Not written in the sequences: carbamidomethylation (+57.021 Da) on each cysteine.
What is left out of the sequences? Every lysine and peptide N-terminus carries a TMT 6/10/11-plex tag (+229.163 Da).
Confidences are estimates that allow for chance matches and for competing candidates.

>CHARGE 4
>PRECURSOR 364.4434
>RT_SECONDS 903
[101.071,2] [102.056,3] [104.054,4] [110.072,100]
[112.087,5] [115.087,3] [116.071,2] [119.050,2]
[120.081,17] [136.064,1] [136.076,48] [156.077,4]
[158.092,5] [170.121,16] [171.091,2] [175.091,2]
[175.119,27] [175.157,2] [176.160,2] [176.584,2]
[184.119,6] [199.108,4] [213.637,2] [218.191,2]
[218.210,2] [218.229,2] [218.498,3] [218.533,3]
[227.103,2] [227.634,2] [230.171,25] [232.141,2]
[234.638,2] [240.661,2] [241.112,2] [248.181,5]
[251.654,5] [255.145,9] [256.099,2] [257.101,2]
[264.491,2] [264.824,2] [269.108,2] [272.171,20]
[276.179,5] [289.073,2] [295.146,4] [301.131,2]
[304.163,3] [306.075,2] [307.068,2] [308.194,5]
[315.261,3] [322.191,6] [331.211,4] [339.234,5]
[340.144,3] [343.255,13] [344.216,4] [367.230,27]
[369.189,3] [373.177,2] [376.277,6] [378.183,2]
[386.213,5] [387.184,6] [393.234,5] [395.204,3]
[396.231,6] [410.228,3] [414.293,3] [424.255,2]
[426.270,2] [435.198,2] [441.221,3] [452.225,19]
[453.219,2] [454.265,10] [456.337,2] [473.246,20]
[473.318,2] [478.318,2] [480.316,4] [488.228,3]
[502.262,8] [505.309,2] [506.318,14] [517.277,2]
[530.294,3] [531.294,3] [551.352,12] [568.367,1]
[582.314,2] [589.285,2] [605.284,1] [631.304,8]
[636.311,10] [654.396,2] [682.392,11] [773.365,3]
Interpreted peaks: y1 +R at 175.119, y2 +P at 272.171, y3 +N at 386.213, y4 +S at 473.246, y5 +Y at 636.311, y6 +H at 773.365, y6^2 at 387.184, y8^2 +AM at 488.228, b1 +H at 367.230, b1^2 at 184.119, b2 +I at 480.316, b2^2 at 240.661, b3 +A at 551.352, b3^2 at 276.179, b4 +M at 682.392, b5^2 +H at 410.228, b8^3 +YSN at 395.204, y1-17 at 158.092, y2-17 at 255.145, y3-17 at 369.189, y6-18^2 at 378.183, a1 at 339.234, a4 at 654.396, int MH-28 at 241.112, int MH at 269.108, int HY at 301.131, int AMH at 340.144, Imm-M at 104.054, Imm-H at 110.072, Imm-R-17 at 112.087, Imm-Y at 136.076, cleaved tag at 230.171
Shortlist:
1) HIAMHYSNPR | 0.99
PTMs: only the fixed ones
Molecular formula: C61[13C]4H100N19[15N]O16S
Mass error: -0.4 ppm
Bond coverage: 9 of 9
Protein match: RNA-binding protein 5 (Rbm5, B2GV05)
Residues: 170-179
Order not shown by the fragments: none

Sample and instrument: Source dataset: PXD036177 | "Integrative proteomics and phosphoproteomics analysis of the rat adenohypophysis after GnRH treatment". The sample under study is from Rattus norvegicus. The peptides come from proteins digested with trypsin. The instrument was Q Exactive HF, and the fragmentation method was HCD.